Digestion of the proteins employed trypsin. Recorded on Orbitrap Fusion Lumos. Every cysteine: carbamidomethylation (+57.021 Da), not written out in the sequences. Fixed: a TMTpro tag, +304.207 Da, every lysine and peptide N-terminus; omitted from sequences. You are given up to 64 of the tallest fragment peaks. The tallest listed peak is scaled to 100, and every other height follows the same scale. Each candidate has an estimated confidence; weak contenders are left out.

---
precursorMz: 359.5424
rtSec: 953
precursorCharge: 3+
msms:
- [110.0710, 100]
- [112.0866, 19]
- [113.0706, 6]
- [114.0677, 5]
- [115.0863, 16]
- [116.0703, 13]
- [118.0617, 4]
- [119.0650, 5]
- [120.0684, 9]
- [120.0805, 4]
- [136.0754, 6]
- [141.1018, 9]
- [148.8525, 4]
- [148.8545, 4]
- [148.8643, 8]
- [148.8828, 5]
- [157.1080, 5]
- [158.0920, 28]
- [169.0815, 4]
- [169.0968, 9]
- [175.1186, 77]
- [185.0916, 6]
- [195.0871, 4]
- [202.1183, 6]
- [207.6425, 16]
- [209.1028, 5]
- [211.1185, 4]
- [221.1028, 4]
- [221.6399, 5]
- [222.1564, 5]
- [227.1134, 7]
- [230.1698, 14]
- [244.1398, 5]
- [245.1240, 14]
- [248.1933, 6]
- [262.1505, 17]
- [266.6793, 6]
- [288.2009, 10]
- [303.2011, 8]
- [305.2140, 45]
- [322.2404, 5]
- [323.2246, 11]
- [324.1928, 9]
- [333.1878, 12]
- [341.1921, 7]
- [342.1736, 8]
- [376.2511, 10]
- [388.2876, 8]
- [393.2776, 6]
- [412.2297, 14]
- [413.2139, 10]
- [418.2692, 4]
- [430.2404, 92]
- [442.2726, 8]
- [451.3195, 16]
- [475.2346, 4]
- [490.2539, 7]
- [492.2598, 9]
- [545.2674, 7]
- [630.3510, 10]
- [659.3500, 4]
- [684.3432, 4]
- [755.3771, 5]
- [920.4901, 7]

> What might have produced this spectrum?
* ARDPASR	99%

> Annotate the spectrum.
imm. R-NH3 112.09, y1-H2O 157.11, y1-NH3 158.09, y1 175.12, y2-H2O 244.14, y2-NH3 245.12, y2 262.15, b2++ 266.68, tag ion 305.21, b3++ 324.19, y3 333.19, b1 376.25, y4-H2O 412.23, y4-NH3 413.21, y4 430.24, y5 545.27, b3-NH3 630.35, y6-NH3 684.34

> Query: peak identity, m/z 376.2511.
m/z 376.2511 = b1; the first residue (A), charge 1+.